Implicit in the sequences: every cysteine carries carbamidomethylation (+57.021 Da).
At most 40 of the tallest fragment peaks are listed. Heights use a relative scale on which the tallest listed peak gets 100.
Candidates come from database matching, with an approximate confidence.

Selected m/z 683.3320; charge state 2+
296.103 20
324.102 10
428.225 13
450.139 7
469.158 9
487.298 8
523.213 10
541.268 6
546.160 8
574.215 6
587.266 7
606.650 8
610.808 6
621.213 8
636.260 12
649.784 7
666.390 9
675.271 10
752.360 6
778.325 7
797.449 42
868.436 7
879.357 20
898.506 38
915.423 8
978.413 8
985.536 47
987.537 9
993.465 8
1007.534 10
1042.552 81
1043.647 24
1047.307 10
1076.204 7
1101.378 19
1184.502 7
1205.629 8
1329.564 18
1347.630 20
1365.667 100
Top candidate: CYGSTNPVNVVR (very strong, 99%)
Theoretical neutral mass: 1364.6507 Da | Mass error: -0.9 ppm | Cleavages seen: 6 of 11
Annotation: 296.103 -> a2+, 324.102 -> b2+, 450.139 -> b4-H2O+, 487.298 -> y4+, 666.390 -> y6-NH3+, 797.449 -> y7+, 879.357 -> b8+, 898.506 -> y8+, 985.536 -> y9+, 1042.552 -> y10+, 1205.629 -> y11+

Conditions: The protease here was trypsin. Instrument = timsTOF Pro.